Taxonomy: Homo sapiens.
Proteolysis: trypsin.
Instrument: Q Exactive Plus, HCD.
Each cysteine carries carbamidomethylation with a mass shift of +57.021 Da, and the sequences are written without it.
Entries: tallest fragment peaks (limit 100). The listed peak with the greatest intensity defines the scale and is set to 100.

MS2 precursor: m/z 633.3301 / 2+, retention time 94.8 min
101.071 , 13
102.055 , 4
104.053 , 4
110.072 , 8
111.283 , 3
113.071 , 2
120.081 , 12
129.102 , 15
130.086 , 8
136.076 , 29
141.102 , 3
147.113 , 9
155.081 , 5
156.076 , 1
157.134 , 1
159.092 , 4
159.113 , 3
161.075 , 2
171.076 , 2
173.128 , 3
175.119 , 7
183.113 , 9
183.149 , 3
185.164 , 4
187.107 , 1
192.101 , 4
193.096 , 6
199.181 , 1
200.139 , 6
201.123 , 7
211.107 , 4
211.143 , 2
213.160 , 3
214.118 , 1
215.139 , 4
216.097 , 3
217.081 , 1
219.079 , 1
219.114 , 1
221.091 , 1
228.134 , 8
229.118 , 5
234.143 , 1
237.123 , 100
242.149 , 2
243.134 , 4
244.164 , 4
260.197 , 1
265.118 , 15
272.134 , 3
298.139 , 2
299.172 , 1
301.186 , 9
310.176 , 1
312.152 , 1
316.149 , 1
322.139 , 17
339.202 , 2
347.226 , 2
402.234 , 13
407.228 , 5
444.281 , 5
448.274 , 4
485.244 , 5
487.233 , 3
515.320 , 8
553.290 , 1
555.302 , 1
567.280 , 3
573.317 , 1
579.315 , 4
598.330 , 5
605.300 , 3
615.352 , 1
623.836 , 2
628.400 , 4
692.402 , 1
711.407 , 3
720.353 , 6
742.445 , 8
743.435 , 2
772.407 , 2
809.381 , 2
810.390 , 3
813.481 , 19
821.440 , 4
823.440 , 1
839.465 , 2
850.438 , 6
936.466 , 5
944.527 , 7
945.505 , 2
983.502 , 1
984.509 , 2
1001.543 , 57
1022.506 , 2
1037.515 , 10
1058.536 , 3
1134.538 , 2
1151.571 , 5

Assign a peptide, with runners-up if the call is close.
  TYGMANLLTGPK	very high

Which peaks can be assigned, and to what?
- y1, 147.11
- y2, 244.16
- y3, 301.19
- y4, 402.23
- y5, 515.32
- y6, 628.40
- y7, 742.45
- y8, 813.48
- y9, 944.53
- y10, 1001.54
- b2, 265.12
- b3, 322.14
- b10, 1022.51
- y1-H2O, 129.10
- y1-NH3, 130.09
- y10-NH3, 984.51
- a2, 237.12
- GP internal, 155.08
- YG-CO internal, 193.10
- NL-CO internal, 200.14
- LT internal, 215.14
- YG internal, 221.09
- NL internal, 228.13
- ANL internal, 299.17
- imm(M), 104.05
- imm(Y), 136.08

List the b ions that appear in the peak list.
b2, b3 and b10.